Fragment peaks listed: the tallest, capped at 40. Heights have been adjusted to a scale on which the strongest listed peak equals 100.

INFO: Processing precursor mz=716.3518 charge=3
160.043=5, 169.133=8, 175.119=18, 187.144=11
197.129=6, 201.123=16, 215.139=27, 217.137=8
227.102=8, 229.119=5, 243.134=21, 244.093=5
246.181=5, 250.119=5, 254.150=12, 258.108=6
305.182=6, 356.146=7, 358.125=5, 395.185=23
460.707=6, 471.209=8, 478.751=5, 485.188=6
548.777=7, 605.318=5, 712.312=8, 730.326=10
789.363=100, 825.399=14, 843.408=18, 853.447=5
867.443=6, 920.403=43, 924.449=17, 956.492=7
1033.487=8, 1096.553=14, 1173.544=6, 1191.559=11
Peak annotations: 305.182 is y3, 789.363 is y7, 395.185 is y7^2, 920.403 is y8, 460.707 is y8^2, 1033.487 is y9, 1191.559 is y11, 243.134 is b2, 730.326 is b6, 843.408 is b7, 956.492 is b8, 201.123 is y2-17, 1173.544 is y11-18, 712.312 is b6-18, 825.399 is b7-18, 1096.553 is b10-18, 215.139 is a2, 227.102 is int. PE, 258.108 is int. EQ, 356.146 is int. PEE, 485.188 is int. PEEE
Putative IDs:
* IEEQETLLGTIMPEEESAK (90%)
Error: -0.7 ppm
Intensity explained: 71%
Bonds covered: 8 of 18
Protein: DNA repair protein RAD50 (RAD50, Q92878)
Specificity: one end was not made by the enzyme

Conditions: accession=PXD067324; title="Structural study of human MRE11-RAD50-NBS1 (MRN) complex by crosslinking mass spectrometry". Sampled organism(s): Homo sapiens. Crosslinking mass spectrometry of purified recombinant human MRE11-RAD50-NBS1 (MRN) complex bound to DNA in the presence of ATM, to support cryo-EM structural models of DNA end sensing. One crosslinked gel sample was injected twice with two stepped collision energy settings. Sample conditions: material: purified recombinant MRN complex with ATM and DNA; strain: Expi293F (expression host); treatment: BS3 crosslinking with 80 bp dsDNA, ATP and ATM; extract: in-gel trypsin digest. The protein sample was treated with trypsin for digestion. The instrument in this experiment was Orbitrap Exploris 480. The software merged each recognised isotope cluster into one peak at charge 1.